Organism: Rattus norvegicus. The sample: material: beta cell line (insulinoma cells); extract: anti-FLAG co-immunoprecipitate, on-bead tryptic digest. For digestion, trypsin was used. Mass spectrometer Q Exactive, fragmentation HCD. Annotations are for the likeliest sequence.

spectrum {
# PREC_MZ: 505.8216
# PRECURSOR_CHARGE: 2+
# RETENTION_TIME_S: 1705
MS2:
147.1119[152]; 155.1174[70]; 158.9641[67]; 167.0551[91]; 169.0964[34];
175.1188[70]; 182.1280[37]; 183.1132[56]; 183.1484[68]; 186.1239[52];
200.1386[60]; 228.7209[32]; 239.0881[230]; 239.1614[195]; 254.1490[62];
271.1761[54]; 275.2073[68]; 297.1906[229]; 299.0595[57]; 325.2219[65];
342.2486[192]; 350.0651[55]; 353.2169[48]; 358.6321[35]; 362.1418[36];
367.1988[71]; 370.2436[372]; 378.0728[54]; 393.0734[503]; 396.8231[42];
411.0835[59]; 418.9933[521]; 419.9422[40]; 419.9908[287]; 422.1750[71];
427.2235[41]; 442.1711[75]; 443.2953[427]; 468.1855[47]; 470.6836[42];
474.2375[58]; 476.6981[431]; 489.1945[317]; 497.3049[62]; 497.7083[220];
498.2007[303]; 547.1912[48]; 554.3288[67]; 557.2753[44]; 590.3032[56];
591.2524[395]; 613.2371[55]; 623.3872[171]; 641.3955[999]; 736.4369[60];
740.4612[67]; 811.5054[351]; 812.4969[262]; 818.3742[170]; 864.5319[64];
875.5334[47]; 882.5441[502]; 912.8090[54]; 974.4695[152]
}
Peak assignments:
y1: 147.1119
b2-18: 182.1280
b2-17: 183.1132
b2: 200.1386
b3-17: 254.1490
b3: 271.1761
y2: 275.2073
int(PAK): 297.1906
a4: 342.2486
b4-17: 353.2169
int(PTPA): 367.1988
b4: 370.2436
y4: 443.2953
precursor-17(2+): 497.3049
y6-18: 623.3872
y6: 641.3955
b8: 736.4369
y7: 740.4612
y8: 811.5054
b9: 864.5319
y9: 882.5441
Proposed sequence: KAAVPTPAKK - confident
Molecular formula: C46H83N13O12 | Calculated monoisotopic mass: 1009.6284 Da | Intensity explained: 42% | Observed mass: 1009.629 Da | Residues whose order the peaks leave open: P5-T6, P7-A8